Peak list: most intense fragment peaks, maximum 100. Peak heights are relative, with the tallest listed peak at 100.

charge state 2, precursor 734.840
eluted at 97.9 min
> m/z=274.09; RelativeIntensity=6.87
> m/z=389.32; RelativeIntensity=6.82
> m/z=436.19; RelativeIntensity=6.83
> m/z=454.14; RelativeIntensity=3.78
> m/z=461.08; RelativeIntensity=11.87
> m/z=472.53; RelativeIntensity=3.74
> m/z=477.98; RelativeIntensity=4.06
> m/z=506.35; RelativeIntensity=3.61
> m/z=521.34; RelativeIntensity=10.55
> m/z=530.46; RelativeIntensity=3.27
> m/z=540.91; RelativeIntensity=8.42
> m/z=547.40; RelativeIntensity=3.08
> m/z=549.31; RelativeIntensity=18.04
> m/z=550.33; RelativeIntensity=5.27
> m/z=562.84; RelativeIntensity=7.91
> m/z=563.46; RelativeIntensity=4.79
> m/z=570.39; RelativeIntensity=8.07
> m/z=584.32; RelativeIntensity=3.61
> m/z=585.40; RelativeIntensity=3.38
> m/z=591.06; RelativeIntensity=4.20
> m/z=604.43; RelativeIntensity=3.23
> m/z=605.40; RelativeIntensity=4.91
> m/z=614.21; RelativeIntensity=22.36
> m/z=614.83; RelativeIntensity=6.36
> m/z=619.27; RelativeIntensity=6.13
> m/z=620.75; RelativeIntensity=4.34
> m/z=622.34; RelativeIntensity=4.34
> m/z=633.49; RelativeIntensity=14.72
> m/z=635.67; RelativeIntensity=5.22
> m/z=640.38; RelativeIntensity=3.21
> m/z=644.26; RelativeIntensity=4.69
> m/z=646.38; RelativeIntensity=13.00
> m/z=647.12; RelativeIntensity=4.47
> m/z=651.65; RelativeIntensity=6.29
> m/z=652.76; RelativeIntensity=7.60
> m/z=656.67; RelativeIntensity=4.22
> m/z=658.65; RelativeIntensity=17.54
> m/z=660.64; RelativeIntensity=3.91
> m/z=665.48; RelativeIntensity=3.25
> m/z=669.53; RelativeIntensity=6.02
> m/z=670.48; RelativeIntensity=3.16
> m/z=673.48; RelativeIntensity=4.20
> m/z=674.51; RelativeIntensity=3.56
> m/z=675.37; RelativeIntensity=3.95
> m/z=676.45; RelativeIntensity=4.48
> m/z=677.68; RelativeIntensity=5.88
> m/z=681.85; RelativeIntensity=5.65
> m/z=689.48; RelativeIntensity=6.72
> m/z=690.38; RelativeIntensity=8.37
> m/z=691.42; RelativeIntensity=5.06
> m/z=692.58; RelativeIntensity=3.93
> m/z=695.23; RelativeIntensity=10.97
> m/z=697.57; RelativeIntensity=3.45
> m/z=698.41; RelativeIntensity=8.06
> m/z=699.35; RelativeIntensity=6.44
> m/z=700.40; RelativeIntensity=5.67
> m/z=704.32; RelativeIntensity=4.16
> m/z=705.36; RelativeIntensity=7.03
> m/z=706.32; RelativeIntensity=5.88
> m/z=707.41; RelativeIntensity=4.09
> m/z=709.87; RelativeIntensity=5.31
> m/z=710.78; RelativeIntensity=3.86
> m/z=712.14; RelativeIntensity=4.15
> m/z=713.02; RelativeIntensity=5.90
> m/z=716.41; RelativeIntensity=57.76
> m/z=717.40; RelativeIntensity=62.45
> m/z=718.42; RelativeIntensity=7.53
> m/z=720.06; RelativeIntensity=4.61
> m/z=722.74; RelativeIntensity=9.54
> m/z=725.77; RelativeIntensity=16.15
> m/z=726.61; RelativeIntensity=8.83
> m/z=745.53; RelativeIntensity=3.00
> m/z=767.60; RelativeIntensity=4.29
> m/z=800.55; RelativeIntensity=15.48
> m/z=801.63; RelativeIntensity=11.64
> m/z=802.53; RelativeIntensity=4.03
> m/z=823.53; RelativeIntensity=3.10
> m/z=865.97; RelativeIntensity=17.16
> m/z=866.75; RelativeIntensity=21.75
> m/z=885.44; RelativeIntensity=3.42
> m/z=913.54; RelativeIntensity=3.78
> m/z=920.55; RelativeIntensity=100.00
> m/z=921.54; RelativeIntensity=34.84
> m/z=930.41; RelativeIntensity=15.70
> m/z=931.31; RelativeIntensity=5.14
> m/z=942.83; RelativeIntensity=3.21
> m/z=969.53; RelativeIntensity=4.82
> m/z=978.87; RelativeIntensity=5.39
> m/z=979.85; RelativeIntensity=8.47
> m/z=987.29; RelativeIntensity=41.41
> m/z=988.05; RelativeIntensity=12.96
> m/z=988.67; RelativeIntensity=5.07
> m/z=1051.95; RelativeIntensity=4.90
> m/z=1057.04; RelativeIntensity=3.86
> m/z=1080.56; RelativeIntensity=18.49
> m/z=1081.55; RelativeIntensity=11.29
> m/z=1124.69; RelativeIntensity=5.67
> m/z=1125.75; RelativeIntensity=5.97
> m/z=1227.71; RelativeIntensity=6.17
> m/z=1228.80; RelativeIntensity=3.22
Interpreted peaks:
823.53  y6
920.55  y7 +P
461.08  y7^2
540.91  y8^2 +C[Carbamidomethyl]
1227.71  y9 +F
549.31  b5
646.38  b6 +P
521.34  a5
1080.56  y8 or b9
725.77  p-H2O^2
550.33  b5 M+1
921.54  y7 M+1
1228.80  y9 M+1
Leading candidate: GAIFC[Carbamidomethyl]PPC[Propionamide]YDVR, likely, 65%
Neutral mass: 1467.665 Da

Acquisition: The sample originates from Homo sapiens. The sample: material: carotid atherosclerotic plaque tissue; clinical group: carotid atherosclerosis; method: SDS-PAGE in-gel tryptic digest, label-free LC-MS/MS; fraction: gel band 10. enzyme=trypsin. The spectra were recorded with CID fragmentation. Fragments were measured at unit resolution, so match them within 0.5 m/z.